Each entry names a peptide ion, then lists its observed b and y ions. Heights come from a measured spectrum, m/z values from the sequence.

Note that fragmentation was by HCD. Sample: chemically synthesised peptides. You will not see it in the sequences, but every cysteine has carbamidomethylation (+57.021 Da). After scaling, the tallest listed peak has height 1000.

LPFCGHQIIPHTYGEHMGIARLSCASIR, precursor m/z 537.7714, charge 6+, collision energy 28
175.119	336 = y1,
211.144	269 = b2,
420.695	364 = b7++,
477.237	194 = b8++,
491.259	175 = y13+++,
517.282	274 = y9++,
518.243	80 = b4,
534.273	96 = y14+++,
553.280	184 = y15+++,
573.824	189 = y10++,
602.335	1000 = y11++,
607.635	105 = y16+++,
641.317	478 = y17+++,
667.855	502 = y12++,
687.004	191 = y18+++,
719.354	470 = y19+++,
736.385	241 = y13++,
829.417	282 = y15++,
840.382	177 = b7,
910.948	188 = y16++,
944.452	72 = b16++,
953.466	254 = b8,
961.472	285 = y17++

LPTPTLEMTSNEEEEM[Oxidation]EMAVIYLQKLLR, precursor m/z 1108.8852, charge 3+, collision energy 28
175.119	346 = y1,
211.144	380 = b2,
288.203	168 = y2,
312.192	393 = b3,
401.287	133 = y3,
467.298	77 = y7++,
510.292	121 = b5,
523.840	85 = y8++,
529.382	176 = y4,
573.374	81 = y9++,
623.376	194 = b6,
657.441	336 = y5,
752.419	196 = b7,
770.525	348 = y6,
812.452	97 = y13++,
876.973	48 = y14++,
883.459	202 = b8,
933.588	824 = y7,
984.507	320 = b9,
1046.672	1000 = y8,
1070.537	55 = y17++,
1071.539	112 = b10,
1145.740	616 = y9,
1171.074	48 = y19++,
1185.582	93 = b11,
1216.778	619 = y10,
1287.118	74 = y21++,
1314.625	170 = b12,
1347.818	268 = y11,
1351.640	59 = y22++,
1443.667	239 = b13,
1476.861	124 = y12,
1572.710	73 = b14,
1701.752	82 = b15

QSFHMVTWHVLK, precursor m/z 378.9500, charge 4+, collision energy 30
147.113	1000 = y1,
166.113	15 = y4+++,
248.666	478 = y4++,
260.197	744 = y2,
341.705	155 = y5++,
359.265	666 = y3,
384.211	716 = y9+++,
392.229	333 = y6++,
433.234	194 = y10+++,
441.763	146 = y7++,
462.245	128 = y11+++,
496.324	905 = y4,
500.225	112 = b4,
507.284	101 = y8++,
575.813	260 = y9++,
627.298	128 = b10++,
682.404	439 = y5,
783.451	587 = y6,
882.520	238 = y7,
1013.560	38 = y8

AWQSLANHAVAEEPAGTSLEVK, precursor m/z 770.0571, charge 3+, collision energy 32
147.113	131 = y1,
246.181	171 = y2,
258.124	513 = b2,
375.224	42 = y3,
386.182	93 = b3,
451.253	577 = y9++,
454.722	26 = b8++,
488.308	48 = y4,
490.241	43 = b9++,
539.775	35 = b10++,
575.340	108 = y5,
639.815	44 = b12++,
657.336	32 = b6,
676.388	43 = y6,
704.336	42 = b13++,
733.409	331 = y7,
769.396	370 = y15++,
804.446	303 = y8,
901.499	1000 = y9,
908.437	47 = b8,
918.479	72 = y18++,
961.995	161 = y19++,
979.474	179 = b9,
1026.024	101 = y20++,
1030.542	168 = y10,
1078.543	249 = b10,
1149.580	118 = b11,
1159.584	104 = y11,
1230.621	254 = y12,
1278.623	140 = b12,
1329.690	84 = y13,
1400.727	92 = y14,
1407.665	147 = b13

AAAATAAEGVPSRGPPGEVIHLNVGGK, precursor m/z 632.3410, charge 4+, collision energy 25
143.081	911 = b2,
147.113	16 = y1,
204.134	15 = y2,
214.119	964 = b3,
242.142	4 = y7+++,
261.156	26 = y3,
285.156	418 = b4,
360.224	11 = y4,
362.709	100 = y7++,
386.203	320 = b5,
419.251	63 = y8++,
457.241	147 = b6,
468.785	50 = y9++,
474.267	38 = y5,
528.278	44 = b7,
533.306	6 = y10++,
561.817	53 = y11++,
571.985	400 = y17+++,
587.351	55 = y6,
605.008	89 = y18+++,
605.812	7 = b14++,
610.343	174 = y12++,
624.015	461 = y19+++,
654.339	14 = b15++,
657.320	32 = b8,
658.870	20 = y13++,
667.029	458 = y20+++,
685.032	23 = b22+++,
687.380	19 = y14++,
690.708	1000 = y21+++,
714.387	866 = y22+++,
724.410	90 = y7,
748.069	987 = y23+++,
771.749	430 = y24+++,
795.428	378 = y25+++,
808.947	9 = y16++,
813.410	23 = b10,
819.107	14 = y26+++,
837.494	36 = y8,
857.473	692 = y17++,
907.008	45 = y18++,
935.518	253 = y19++,
1000.040	150 = y20++,
1027.045	6 = b22++,
1035.558	125 = y21++,
1071.077	37 = y22++,
1121.601	6 = y23++,
1122.627	10 = y11,
1219.679	9 = y12

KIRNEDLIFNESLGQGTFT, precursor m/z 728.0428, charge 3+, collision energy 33
120.066	647 = y1,
242.186	11 = b2,
267.134	1000 = y2,
321.190	19 = b5++,
368.182	27 = y3,
378.704	277 = b6++,
398.287	34 = b3,
425.203	24 = y4,
435.246	494 = b7++,
491.788	378 = b8++,
512.330	13 = b4,
553.262	8 = y5,
565.322	118 = b9++,
610.283	27 = y6,
622.343	127 = b10++,
641.373	37 = b5,
686.865	174 = b11++,
723.367	17 = y7,
730.381	254 = b12++,
756.400	232 = b6,
786.923	94 = b13++,
815.433	89 = b14++,
869.484	271 = b7,
879.463	73 = b15++,
907.973	65 = b16++,
958.497	67 = b17++,
982.568	273 = b8,
1032.031	9 = b18++,
1129.636	86 = b9,
1243.679	20 = b10

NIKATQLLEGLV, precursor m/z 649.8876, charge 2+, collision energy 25
118.086	70 = y1,
228.134	144 = b2,
231.170	197 = y2,
288.192	141 = y3,
328.690	17 = b6++,
356.229	47 = b3,
385.232	182 = b7++,
417.234	148 = y4,
427.266	39 = b4,
441.774	359 = b8++,
506.295	365 = b9++,
528.314	75 = b5,
530.318	72 = y5,
534.806	1000 = b10++,
591.348	128 = b11++,
643.403	40 = y6,
656.373	158 = b6,
769.457	397 = b7,
771.461	21 = y7,
872.509	6 = y8,
882.541	282 = b8,
943.546	6 = y9,
1011.583	252 = b9,
1068.605	947 = b10,
1071.641	92 = y10,
1181.689	69 = b11

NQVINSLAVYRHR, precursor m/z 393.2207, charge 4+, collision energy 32
175.119	271 = y1,
243.109	301 = b2,
312.178	71 = y2,
316.175	62 = y4++,
342.177	290 = b3,
365.709	166 = y5++,
401.228	1000 = y6++,
410.235	14 = y10+++,
455.261	58 = b4,
457.770	141 = y7++,
468.279	10 = y3,
501.286	156 = y8++,
558.307	83 = y9++,
569.304	10 = b5,
614.849	12 = y10++,
631.342	19 = y4,
656.336	34 = b6,
730.411	11 = y5,
801.448	11 = y6